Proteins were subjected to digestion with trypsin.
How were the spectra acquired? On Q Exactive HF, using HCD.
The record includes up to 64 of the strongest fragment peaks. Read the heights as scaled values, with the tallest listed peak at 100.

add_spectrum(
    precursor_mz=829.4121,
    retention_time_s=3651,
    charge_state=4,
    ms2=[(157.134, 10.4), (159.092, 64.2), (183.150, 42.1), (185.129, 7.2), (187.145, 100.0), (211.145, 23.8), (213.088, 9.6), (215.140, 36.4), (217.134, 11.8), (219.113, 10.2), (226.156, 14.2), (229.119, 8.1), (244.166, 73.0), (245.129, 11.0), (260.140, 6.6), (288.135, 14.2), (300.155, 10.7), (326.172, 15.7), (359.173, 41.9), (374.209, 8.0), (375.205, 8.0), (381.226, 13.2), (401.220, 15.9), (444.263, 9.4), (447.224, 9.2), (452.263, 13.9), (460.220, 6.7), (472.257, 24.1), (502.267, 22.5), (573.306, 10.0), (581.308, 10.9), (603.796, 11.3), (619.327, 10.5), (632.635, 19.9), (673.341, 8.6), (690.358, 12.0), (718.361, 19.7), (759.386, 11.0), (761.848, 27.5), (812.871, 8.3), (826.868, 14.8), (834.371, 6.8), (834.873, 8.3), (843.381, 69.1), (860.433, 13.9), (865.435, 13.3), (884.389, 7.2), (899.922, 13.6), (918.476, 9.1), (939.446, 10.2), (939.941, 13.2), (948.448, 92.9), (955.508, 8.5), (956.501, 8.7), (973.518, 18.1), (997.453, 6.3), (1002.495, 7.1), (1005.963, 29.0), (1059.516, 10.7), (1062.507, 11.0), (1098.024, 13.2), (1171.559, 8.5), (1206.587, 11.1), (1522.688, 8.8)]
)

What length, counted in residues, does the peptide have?
It contains 28 residues.

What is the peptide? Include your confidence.
TLWTPFNLFAIDPIYSNDFGHFHEAHPK
Match confidence: 99%

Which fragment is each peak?
157.13 internal AI-CO
159.09 Imm-W
183.15 internal PI-CO
185.13 internal AI
187.15 a2
211.15 internal PI
213.09 internal DP
215.14 b2
217.13 internal PF-CO
219.11 internal FA
226.16 y2-H2O
229.12 internal ID
244.17 y2
245.13 internal PF
260.14 internal WT-CO
288.14 internal WT
300.16 internal AID
326.17 internal IDP
359.17 internal PFN
374.21 internal PIY
375.21 internal FNL
381.23 y3
401.22 b3
447.22 internal FAID
452.26 y4
460.22 internal TPFN
472.26 internal PFNL
502.27 b4
581.31 y5
603.80 y10++
619.33 internal PFNLF
632.64 y16+++
718.36 y6
761.85 y13++
834.37 y14-H2O++
834.87 y14-NH3++
843.38 y14++
860.43 b7
865.44 y7
899.92 y15++
939.45 y16-H2O++
939.94 y16-NH3++
948.45 y16++
955.51 b8-H2O
973.52 b8
997.45 y17-NH3++
1002.50 y8
1005.96 y17++
1059.52 y9
1062.51 y18++
1098.02 y19++
1171.56 y20++
1206.59 y10
1522.69 y13

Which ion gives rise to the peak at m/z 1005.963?
At m/z 1005.963 the ion is y17++, which denotes the last 17 residues (DPIYSNDFGHFHEAHPK), charge 2+.

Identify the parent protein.
Vicilin-like seed storage protein At3g22640 (PAP85, Q9LUJ7), residues 273 to 300 (not unique: other genes encoding it, 2).

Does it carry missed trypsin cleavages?
None present.

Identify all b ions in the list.
b2, b3, b4, b7 and b8.